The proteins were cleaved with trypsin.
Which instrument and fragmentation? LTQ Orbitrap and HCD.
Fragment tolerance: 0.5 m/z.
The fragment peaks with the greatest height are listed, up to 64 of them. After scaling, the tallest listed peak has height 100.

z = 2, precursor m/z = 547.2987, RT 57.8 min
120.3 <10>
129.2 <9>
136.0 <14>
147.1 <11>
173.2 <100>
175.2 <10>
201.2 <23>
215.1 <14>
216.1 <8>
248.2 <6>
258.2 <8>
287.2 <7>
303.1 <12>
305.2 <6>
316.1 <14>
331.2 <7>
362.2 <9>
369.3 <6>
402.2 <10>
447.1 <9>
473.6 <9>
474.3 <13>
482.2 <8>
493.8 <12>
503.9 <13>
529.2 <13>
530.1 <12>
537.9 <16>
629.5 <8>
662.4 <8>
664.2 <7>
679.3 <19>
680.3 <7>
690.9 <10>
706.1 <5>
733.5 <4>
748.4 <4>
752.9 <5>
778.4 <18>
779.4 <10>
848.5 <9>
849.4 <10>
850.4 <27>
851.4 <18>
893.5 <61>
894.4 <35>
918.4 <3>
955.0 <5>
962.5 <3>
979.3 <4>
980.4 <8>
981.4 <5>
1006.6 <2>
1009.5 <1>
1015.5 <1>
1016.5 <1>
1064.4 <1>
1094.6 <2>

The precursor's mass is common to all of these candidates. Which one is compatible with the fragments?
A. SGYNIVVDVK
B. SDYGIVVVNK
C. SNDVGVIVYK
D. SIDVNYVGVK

D, SIDVNYVGVK.

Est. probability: 0.99
Fragment assignments: 173.2 [a2], 893.5 [y8], 894.4 [y8 isotope], 201.2 [b2], 679.3 [y6], 778.4 [y7], 316.1 [b3], 136.0 [imm. Y], 503.9 [y9^2+], 529.2 [b5], 303.1 [y3], 147.1 [y1], 402.2 [y4], 779.4 [y7 isotope], 848.5 [b8], 662.4 [y6-NH3], 680.3 [y6 isotope], 664.2 [a6], 1006.6 [y9]